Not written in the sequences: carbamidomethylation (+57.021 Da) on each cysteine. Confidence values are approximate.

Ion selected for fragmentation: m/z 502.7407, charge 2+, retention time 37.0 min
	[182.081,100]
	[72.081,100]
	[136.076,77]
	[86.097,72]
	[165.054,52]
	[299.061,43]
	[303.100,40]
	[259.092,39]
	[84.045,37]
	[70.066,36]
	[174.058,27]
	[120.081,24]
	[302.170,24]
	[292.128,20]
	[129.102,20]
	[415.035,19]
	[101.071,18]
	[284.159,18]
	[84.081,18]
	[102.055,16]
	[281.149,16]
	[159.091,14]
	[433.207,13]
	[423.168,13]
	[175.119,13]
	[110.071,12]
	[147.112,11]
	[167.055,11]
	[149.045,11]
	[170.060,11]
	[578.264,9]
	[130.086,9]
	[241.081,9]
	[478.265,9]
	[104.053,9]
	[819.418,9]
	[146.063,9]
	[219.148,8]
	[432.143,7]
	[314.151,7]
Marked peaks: {"y1 +Y": 182.081, "y2 +V": 281.149, "b3 +TSI": 302.170, "b4 +M": 433.207, "b3-H2O": 284.159, "b5-H2O": 578.264, "internal YQ": 292.128, "internal MYQ": 423.168, "imm. V": 72.081, "imm. Q-NH3": 84.045, "imm. L/I": 86.097, "imm. Q": 101.071, "imm. M": 104.053, "imm. Y": 136.076}
Proposed peptides:
#1 TSIMYQVY (firm, 98%)
Modified residues: none | Formula: C46H69N9O14S | Precursor mass error: -1.6 ppm | Matched intensity: 52% | From protein: alpha-glucosidase (NEZAVI_LOCUS11507, A0A9P0MRX4) | Residues: 35-42 | Organism: Nezara viridula

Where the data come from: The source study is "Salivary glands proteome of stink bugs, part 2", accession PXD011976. Sample source (organism): Nezara viridula. Sample conditions: material: salivary glands; sex and stage: mature female; extract: soluble protein extract, trypsin digest. Protease for the digest: trypsin. MS used: Q Exactive Plus.